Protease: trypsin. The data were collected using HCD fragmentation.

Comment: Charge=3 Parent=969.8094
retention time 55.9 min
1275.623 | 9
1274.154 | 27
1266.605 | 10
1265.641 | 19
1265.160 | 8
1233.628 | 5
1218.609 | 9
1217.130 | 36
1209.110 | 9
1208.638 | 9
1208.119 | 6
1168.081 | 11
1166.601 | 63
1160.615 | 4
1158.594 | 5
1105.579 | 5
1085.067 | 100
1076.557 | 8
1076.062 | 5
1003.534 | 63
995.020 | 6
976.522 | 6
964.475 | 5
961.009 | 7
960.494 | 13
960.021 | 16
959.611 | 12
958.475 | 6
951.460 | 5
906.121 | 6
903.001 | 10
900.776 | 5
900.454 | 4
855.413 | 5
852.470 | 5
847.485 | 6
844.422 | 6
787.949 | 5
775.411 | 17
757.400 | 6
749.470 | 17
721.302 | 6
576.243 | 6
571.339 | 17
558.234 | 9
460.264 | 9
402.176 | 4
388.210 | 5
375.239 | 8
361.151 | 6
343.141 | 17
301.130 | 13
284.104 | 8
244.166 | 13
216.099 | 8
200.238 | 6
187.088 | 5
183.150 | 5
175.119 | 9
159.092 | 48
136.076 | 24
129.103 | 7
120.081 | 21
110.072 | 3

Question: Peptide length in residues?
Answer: It has 24 residues.

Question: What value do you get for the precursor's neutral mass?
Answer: The value is 2906.406 Da, the product of (m/z − 1.00728) and 3.

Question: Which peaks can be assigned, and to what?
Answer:
175.119  y1
460.264  y3
775.411  y6
388.210  y6++
787.949  y13++
852.470  y14++
903.001  y15++
960.021  y16++
1003.534  y17++
1085.067  y18++
1166.601  y19++
1217.130  y20++
1274.154  y21++
361.151  b3
576.243  b5
757.400  y6-H2O
995.020  y17-NH3++
1076.062  y18-H2O++
1076.557  y18-NH3++
1208.119  y20-H2O++
1265.160  y21-H2O++
1265.641  y21-NH3++
343.141  b3-H2O
558.234  b5-H2O
721.302  b6-H2O
216.099  int(NT)
301.130  int(WN)
402.176  int(WNT)
120.081  F immonium
136.076  Y immonium
159.092  W immonium

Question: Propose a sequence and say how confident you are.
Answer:
- SSWNTYYSNTEFIILVVDSIDRER: confident, 99%

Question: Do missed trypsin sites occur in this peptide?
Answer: The chain stayed uncut after R22, which makes 1.

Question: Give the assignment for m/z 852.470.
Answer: The signal at m/z 852.470 corresponds to y14++, namely the last 14 residues (EFIILVVDSIDRER), charge 2+.